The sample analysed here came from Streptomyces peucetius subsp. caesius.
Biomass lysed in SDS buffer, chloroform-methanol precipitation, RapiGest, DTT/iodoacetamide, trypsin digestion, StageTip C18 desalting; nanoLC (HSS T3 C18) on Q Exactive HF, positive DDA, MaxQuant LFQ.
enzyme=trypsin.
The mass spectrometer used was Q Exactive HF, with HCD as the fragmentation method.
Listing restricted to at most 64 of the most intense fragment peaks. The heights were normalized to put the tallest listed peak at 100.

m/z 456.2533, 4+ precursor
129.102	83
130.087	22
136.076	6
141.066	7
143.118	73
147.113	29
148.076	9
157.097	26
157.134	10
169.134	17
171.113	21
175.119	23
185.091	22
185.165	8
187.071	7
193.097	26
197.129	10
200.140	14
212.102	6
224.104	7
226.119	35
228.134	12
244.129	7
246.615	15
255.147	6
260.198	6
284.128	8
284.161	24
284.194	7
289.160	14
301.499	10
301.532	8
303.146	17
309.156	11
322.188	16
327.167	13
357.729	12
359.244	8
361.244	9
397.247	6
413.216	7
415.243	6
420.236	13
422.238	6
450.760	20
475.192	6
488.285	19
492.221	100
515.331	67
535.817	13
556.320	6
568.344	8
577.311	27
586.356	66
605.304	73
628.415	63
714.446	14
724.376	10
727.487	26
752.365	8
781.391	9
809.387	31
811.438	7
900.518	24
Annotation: 492.221 [b3], 129.102 [y1-H2O], 605.304 [b4], 586.356 [y5], 809.387 [b6], 147.113 [y1], 577.311 [a4], 193.097 [a1], 900.518 [y8], 130.087 [y1-NH3], 450.760 [y8(2+)], 246.615 [b3(2+)], 714.446 [y6], 327.167 [internal-PQT], 535.817 [y10(2+)], 357.729 [y6(2+)], 309.156 [internal-PQT-H2O], 724.376 [a5], 361.244 [y3], 752.365 [b5], 568.344 [y5-H2O], 475.192 [b3-NH3], 260.198 [y2], 136.076 [imm(Y)], 415.243 [y7(2+)]
Peptide call: [+57.0215]-YRDLFGIADKPQTIK, likely